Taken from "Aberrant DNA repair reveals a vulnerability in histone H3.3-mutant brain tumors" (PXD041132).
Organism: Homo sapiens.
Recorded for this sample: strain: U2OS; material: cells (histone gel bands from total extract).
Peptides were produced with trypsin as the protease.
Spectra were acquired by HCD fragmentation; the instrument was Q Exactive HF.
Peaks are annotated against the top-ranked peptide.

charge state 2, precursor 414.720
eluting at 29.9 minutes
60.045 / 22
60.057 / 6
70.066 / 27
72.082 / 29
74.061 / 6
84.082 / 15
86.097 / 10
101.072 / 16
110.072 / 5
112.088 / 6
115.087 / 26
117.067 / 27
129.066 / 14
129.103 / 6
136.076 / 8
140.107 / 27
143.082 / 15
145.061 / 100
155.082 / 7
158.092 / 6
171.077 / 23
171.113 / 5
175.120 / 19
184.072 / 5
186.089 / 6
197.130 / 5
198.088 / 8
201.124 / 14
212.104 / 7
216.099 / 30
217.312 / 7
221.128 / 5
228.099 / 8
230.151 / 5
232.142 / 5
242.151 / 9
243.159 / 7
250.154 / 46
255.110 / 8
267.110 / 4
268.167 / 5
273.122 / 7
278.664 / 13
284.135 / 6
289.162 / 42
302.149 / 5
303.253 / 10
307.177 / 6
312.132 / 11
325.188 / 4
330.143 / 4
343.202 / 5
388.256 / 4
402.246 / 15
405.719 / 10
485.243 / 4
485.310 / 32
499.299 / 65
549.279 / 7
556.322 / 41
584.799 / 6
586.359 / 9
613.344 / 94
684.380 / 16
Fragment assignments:
y1+ +R 175.120
y2+ +G 232.142
y3+ +G 289.162
y4+ +L 402.246
y5+ +P 499.299
y5++ 250.154
y6+ +G 556.322
y6++ 278.664
y7+ +G 613.344
y7++ 307.177
y8+ +A 684.380
b2+ +SG 145.061
b3+ +A 216.099
b4+ +G 273.122
b5+ +G 330.143
y1-NH3+ 158.092
b3-H2O+ 198.088
b4-H2O+ 255.110
b5-H2O+ 312.132
a1+ 60.045
a2+ 117.067
a5+ 302.149
precursor-H2O++ 405.719
GA-CO internal 101.072
GA internal 129.066
GP internal 155.082
LG internal 171.113
GAG internal 186.089
GGP internal 212.104
GPL internal 268.167
GGPL internal 325.188
imm. P 70.066
imm. L/I 86.097
imm. R-NH3 112.088
Peptide: SGAGGPLGGR, probability 99%
PTMs: none
Calculated monoisotopic mass: 827.4250 Da
Backbone bonds with an ion: 8 of 9
Measured neutral mass: 827.425 Da
Residues whose order the peaks leave open: S1-G2